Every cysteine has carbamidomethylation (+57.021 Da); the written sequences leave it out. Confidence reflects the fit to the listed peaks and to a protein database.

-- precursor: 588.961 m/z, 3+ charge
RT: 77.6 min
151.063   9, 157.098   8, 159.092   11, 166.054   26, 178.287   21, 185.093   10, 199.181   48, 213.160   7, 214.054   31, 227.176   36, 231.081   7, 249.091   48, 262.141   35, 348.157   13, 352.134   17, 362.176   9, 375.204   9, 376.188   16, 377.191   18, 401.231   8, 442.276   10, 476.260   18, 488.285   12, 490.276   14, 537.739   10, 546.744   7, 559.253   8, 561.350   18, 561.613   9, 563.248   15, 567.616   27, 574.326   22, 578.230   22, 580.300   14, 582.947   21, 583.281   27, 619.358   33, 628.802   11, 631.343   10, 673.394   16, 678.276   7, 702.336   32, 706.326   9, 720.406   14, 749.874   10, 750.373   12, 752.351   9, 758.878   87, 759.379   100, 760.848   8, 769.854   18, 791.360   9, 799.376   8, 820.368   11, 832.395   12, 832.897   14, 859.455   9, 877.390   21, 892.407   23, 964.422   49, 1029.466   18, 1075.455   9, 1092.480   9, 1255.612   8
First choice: LLEAFVQSGNKPEWM[+15.9949]
Probability correct: 98%
Not ruled out: -
Formula: C80H121N19O24S
Matched intensity: 33%
Cleavages seen: 10 of 14
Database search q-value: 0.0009
From protein: DNA-directed RNA polymerase subunit beta' (rpoC, P0A8T8)
Location: 223-237
Organism: Escherichia coli
Measured neutral mass: 1763.861 Da
Marked peaks: [(159.092, "imm(W)"), (166.054, "y(1)"), (199.181, "a(2)"), (227.176, "b(2)"), (348.157, "internal-EAF"), (352.134, "y(2)"), (375.204, "internal-FVQ"), (537.739, "y(9)-H2O++"), (546.744, "y(9)++"), (574.326, "b(5)"), (578.230, "y(4)"), (583.281, "p-NH3+++"), (673.394, "b(6)"), (706.326, "y(5)"), (760.848, "y(13)-H2O++"), (769.854, "y(13)++"), (820.368, "y(6)"), (877.390, "y(7)"), (964.422, "y(8)"), (1075.455, "y(9)-NH3"), (1092.480, "y(9)")]

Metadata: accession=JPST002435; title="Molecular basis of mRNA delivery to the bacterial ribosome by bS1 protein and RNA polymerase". Organism: Escherichia coli. Experimental condition: fraction: peptide SEC fraction 11. Cleaved with trypsin. MS2 spectra: HCD, acquired on Orbitrap Fusion Lumos.